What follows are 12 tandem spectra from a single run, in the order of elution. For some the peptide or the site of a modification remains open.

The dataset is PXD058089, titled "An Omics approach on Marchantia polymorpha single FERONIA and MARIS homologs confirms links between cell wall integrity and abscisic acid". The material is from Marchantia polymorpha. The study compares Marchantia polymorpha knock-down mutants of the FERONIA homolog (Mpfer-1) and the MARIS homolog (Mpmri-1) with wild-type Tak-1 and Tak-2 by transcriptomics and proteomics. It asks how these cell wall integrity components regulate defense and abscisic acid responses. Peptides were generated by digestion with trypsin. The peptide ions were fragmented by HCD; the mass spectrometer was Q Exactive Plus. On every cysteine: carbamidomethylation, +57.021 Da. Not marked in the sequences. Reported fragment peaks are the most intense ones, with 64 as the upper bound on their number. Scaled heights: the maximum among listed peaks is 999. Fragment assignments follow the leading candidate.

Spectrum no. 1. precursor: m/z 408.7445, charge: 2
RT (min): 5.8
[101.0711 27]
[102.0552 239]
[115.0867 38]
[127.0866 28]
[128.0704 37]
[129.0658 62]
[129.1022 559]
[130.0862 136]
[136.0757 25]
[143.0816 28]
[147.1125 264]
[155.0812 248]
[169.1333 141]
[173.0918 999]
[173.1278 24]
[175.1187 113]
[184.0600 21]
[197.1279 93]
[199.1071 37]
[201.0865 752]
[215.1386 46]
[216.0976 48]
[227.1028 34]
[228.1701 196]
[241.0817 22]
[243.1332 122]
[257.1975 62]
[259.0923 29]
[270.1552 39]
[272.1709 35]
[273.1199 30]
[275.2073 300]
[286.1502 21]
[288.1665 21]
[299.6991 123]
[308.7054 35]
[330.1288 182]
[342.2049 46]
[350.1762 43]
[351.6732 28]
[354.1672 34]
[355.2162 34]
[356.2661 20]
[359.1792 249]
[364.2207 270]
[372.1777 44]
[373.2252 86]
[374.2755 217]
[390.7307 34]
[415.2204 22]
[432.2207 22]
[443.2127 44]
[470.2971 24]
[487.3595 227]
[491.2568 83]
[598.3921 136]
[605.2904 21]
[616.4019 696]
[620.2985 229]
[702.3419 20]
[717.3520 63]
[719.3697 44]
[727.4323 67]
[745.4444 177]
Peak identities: 147.11 [y1], 275.21 [y2], 374.28 [y3], 487.36 [y4], 616.40 [y5], 308.71 [y5++], 745.44 [y6], 373.23 [y6++], 201.09 [b2], 330.13 [b3], 443.21 [b4], 129.10 [y1-H2O], 130.09 [y1-NH3], 257.20 [y2-H2O], 356.27 [y3-H2O], 598.39 [y5-H2O], 299.70 [y5-H2O++], 727.43 [y6-H2O], 364.22 [y6-H2O++], 173.09 [a2], 415.22 [a4], 215.14 [int. EI-CO], 228.17 [int. VK], 241.08 [int. EE-H2O], 243.13 [int. EI], 259.09 [int. EE], 354.17 [int. EEI-H2O], 372.18 [int. EEI], 470.30 [int. EIVK], 102.06 [immonium E]
ID: AEEIVKK
Posterior probability: 0.95

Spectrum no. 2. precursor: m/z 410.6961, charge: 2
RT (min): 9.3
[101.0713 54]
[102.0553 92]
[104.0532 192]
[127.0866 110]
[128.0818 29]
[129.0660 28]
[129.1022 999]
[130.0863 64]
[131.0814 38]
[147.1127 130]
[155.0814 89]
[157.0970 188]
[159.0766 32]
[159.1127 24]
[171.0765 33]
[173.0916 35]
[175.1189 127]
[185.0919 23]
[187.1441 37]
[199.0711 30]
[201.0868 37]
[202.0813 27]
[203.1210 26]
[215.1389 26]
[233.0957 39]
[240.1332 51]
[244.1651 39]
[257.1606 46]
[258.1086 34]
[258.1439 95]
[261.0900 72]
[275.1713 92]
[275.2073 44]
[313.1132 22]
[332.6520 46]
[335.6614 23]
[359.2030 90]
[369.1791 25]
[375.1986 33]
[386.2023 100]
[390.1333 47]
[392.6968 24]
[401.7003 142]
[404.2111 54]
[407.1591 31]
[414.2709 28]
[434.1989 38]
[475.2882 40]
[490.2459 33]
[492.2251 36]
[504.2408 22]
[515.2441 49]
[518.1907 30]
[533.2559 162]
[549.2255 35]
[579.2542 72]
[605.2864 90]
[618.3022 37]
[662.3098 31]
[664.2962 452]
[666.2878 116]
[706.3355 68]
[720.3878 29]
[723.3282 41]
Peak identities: 147.11 [y1], 275.17 [y2], 404.21 [y3], 533.26 [y4], 664.30 [y5], 332.65 [y5++], 157.10 [b2], 130.09 [y1-NH3], 257.16 [y2-H2O], 258.14 [y2-NH3], 386.20 [y3-H2O], 515.24 [y4-H2O], 129.10 [a2], 233.10 [int. ME-CO], 258.11 [int. EQ], 261.09 [int. ME], 390.13 [int. MEE], 518.19 [int. MEEQ], 101.07 [immonium Q], 102.06 [immonium E], 104.05 [immonium M]
ID: GVMEEQK
Posterior probability: 0.90

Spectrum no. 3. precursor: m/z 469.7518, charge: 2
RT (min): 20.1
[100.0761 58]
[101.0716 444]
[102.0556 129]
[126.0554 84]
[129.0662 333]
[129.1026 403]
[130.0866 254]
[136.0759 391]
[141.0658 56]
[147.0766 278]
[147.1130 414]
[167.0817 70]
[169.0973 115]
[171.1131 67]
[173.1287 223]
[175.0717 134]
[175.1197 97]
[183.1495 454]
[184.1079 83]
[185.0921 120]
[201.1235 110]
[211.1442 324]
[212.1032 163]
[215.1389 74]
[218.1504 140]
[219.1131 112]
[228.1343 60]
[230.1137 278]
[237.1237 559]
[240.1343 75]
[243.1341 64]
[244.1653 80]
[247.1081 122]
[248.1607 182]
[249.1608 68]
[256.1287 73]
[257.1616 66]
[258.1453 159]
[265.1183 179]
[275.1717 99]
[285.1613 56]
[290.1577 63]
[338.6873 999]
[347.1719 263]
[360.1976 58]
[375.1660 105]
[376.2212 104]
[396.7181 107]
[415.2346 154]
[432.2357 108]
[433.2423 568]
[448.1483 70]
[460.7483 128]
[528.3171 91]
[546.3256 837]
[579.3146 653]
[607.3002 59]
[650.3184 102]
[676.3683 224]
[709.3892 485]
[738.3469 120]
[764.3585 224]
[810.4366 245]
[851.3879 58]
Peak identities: 147.11 [y1], 275.17 [y2], 376.22 [y3], 433.24 [y4], 546.33 [y5], 709.39 [y6], 810.44 [y7], 129.07 [b2], 230.11 [b3], 129.10 [y1-H2O], 130.09 [y1-NH3], 257.16 [y2-H2O], 258.15 [y2-NH3], 415.23 [y4-H2O], 528.32 [y5-H2O], 396.72 [y7-H2O++], 432.24 [y8-H2O++], 212.10 [b3-H2O], 375.17 [b4-H2O], 101.07 [a2], 460.75 [parent-H2O++], 171.11 [int. LG], 237.12 [int. TY-CO], 247.11 [int. TY-H2O], 265.12 [int. TY], 136.08 [immonium Y]
ID: GATYLGTQK
Posterior probability: 0.99

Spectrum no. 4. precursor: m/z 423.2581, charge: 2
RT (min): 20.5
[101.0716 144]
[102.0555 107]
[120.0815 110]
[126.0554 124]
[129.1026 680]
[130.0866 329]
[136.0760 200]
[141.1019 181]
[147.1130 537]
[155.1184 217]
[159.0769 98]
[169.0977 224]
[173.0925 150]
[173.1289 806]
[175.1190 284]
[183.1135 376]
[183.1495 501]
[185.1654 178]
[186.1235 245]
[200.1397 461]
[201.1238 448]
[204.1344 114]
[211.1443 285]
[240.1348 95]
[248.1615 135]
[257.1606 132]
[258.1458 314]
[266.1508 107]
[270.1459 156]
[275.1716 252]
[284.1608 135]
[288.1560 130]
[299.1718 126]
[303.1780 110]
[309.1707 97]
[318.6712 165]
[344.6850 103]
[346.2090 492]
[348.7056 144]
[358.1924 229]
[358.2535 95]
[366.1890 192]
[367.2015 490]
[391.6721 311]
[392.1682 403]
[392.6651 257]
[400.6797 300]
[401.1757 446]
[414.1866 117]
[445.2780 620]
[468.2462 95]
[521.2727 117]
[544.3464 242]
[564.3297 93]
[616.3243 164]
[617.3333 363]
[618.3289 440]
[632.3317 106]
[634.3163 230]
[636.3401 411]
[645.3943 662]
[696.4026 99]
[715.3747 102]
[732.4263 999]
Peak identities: 147.11 [y1], 275.17 [y2], 346.21 [y3], 445.28 [y4], 544.35 [y5], 645.39 [y6], 732.43 [y7], 201.12 [b2], 129.10 [y1-H2O], 130.09 [y1-NH3], 257.16 [y2-H2O], 258.15 [y2-NH3], 183.11 [b2-H2O], 284.16 [b3-H2O], 173.13 [a2], 270.15 [int. STV-H2O], 288.16 [int. STV], 299.17 [int. VAQ], 101.07 [immonium Q]
ID: ISTVVAQK
Posterior probability: 0.99

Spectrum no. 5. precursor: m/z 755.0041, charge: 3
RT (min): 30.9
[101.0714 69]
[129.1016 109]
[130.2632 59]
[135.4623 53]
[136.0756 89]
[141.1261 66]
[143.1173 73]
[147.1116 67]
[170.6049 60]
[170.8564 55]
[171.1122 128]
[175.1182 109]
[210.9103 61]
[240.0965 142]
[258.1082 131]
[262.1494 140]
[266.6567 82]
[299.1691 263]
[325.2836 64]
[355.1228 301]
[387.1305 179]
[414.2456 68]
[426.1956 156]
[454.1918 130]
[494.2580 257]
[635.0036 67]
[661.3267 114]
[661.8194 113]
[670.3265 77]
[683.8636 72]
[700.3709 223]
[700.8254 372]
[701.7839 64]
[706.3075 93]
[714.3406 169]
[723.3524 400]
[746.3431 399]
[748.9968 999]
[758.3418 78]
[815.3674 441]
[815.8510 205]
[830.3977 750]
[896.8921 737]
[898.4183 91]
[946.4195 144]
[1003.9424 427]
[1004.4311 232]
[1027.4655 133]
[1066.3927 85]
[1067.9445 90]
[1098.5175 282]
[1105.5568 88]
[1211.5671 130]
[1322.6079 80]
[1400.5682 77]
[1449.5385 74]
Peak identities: 175.12 [y1], 414.25 [y4], 700.37 [y7], 700.83 [y13++], 758.34 [y14++], 815.37 [y15++], 896.89 [y16++], 946.42 [y17++], 1003.94 [y18++], 240.10 [b2-NH3], 355.12 [b3-NH3], 454.19 [b4-NH3], 101.07 [a1], 749.00 [parent-H2O+++], 136.08 [immonium Y]
ID: QQDVYNDGQRDEDSAQPAAR
Posterior probability: 0.90

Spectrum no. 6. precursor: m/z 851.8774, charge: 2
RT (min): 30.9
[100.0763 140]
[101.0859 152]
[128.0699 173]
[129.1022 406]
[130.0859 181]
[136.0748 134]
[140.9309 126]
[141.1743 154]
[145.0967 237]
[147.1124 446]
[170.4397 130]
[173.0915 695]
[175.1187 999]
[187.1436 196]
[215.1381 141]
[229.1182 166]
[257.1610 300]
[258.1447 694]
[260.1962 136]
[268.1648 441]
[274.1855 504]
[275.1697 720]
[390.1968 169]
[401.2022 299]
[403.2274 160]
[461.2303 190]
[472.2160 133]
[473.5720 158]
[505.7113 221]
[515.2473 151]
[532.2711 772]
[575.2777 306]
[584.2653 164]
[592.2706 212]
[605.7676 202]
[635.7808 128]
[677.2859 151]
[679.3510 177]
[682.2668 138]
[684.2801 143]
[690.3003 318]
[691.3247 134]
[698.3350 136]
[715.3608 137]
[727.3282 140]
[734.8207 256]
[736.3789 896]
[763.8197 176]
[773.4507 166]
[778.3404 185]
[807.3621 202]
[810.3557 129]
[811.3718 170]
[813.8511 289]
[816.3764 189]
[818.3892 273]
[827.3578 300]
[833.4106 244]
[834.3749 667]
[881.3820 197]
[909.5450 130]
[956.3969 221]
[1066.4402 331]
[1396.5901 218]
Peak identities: none made
ID: not identified

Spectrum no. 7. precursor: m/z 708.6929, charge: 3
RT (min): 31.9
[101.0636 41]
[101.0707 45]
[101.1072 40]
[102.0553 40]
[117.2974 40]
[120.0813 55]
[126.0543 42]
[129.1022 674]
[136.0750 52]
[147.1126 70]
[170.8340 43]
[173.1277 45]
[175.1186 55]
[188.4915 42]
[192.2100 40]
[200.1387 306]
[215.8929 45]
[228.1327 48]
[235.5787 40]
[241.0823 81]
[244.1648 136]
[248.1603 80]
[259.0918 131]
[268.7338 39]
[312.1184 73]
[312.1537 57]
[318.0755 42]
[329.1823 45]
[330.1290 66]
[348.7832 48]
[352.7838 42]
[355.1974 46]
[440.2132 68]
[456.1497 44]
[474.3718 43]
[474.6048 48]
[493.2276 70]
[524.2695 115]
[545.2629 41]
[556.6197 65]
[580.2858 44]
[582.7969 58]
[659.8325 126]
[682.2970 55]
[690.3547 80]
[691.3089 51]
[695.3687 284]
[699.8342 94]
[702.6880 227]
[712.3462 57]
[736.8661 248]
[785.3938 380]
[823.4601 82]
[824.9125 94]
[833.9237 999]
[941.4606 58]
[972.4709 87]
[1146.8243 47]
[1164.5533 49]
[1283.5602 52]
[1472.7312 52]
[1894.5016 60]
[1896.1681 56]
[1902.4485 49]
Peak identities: 147.11 [y1], 244.16 [y2], 695.37 [y6], 823.46 [y7], 582.80 [y10++], 659.83 [y12++], 1472.73 [y14], 736.87 [y14++], 785.39 [y15++], 833.92 [y16++], 259.09 [b2], 330.13 [b3], 129.10 [y1-H2O], 355.20 [y3-NH3], 824.91 [y16-H2O++], 241.08 [b2-H2O], 312.12 [b3-H2O], 440.21 [b4-H2O], 102.06 [a1], 702.69 [parent-H2O+++], 200.14 [int. AK], 329.18 [int. EAK], 101.07 [immonium Q], 101.11 [immonium K]
ID: EEAKPPPGPGPEDKPPEQPK
Posterior probability: 0.99

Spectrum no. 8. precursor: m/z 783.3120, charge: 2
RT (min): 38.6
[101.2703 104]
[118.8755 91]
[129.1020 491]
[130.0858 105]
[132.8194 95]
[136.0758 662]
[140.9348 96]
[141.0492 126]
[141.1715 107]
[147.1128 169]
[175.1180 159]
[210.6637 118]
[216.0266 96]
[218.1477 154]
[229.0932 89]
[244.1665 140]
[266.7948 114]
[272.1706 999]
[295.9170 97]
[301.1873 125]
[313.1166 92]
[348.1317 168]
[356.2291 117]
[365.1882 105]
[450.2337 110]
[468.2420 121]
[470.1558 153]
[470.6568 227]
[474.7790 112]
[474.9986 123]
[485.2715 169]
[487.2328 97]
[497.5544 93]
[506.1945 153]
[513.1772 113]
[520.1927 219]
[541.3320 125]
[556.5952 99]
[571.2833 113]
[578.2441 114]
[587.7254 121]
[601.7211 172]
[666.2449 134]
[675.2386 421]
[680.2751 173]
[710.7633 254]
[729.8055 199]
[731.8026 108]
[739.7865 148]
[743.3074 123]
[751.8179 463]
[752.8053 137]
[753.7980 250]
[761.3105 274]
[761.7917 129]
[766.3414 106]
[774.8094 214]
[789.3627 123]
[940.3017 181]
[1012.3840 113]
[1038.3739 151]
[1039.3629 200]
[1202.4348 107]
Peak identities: none made
ID: not identified

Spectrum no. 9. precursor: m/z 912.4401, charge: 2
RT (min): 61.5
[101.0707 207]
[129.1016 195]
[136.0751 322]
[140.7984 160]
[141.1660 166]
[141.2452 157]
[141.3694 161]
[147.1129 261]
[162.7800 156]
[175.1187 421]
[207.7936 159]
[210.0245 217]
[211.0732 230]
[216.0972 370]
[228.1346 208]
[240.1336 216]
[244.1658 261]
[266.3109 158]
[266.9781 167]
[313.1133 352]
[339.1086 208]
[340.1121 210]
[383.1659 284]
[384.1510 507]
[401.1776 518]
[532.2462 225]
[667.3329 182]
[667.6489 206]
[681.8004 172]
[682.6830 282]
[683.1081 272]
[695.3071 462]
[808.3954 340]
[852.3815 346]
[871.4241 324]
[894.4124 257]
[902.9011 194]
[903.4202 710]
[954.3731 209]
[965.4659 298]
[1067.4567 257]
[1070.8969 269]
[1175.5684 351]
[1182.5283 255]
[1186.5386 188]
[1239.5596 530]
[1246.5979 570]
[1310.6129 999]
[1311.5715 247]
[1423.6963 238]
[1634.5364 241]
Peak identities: 175.12 [y1], 532.25 [y4], 695.31 [y5], 808.40 [y6], 1310.61 [y11], 1423.70 [y12], 216.10 [b2], 401.18 [b4], 313.11 [b3-NH3], 383.17 [b4-H2O], 384.15 [b4-NH3], 101.07 [a1], 136.08 [immonium Y]
ID: QSNAIAGNM(ox)LLYNQDR
Posterior probability: 0.99

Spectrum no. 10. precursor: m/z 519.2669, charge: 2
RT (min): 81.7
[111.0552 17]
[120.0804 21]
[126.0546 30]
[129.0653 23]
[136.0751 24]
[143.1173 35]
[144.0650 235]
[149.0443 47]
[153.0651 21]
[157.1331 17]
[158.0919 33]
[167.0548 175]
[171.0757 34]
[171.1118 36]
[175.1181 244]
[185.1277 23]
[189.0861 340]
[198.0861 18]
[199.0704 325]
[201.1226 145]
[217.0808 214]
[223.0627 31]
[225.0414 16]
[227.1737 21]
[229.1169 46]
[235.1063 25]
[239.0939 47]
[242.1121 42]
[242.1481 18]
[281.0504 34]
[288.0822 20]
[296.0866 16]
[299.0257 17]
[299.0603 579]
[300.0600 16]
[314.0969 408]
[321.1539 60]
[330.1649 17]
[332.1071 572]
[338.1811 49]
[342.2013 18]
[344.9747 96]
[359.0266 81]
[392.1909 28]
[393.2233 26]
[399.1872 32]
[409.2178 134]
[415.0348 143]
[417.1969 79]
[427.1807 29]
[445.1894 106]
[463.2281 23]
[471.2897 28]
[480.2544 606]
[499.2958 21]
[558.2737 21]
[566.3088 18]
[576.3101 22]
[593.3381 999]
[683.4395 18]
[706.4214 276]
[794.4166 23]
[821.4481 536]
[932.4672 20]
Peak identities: none made
ID: not identified

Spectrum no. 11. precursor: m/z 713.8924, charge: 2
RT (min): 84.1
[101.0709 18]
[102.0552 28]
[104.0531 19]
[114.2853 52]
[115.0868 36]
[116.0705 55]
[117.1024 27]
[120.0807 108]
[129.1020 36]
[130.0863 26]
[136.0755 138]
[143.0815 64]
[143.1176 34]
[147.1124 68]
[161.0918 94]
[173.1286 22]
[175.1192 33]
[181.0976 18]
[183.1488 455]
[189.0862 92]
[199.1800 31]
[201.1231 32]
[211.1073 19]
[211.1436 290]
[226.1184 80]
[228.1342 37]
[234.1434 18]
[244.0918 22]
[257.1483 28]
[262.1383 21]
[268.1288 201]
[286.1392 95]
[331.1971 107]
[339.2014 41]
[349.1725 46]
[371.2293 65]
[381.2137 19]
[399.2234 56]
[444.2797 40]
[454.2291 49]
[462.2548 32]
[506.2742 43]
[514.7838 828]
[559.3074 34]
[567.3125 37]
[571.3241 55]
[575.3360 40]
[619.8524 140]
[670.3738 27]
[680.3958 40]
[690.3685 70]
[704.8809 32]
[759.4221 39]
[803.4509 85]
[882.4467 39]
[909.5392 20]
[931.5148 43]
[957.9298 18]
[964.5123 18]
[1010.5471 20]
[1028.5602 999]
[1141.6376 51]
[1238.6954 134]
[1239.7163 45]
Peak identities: none made
ID: unassigned

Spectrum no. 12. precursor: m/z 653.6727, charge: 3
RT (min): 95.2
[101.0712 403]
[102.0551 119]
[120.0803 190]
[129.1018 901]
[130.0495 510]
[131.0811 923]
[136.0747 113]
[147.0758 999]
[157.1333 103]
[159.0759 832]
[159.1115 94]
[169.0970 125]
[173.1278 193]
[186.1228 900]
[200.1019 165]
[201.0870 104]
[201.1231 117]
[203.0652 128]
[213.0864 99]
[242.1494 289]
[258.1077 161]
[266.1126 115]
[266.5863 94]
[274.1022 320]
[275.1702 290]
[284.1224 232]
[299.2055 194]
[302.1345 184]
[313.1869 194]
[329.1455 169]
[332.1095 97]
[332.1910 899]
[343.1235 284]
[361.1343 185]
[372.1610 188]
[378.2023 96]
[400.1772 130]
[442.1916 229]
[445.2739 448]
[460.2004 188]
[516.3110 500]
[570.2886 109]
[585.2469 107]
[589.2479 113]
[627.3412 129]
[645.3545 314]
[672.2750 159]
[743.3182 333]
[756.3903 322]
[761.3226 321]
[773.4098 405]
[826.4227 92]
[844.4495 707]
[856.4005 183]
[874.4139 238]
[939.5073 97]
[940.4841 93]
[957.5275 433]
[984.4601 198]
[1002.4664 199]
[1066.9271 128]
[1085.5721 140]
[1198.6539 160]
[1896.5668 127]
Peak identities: none made
ID: no peptide assigned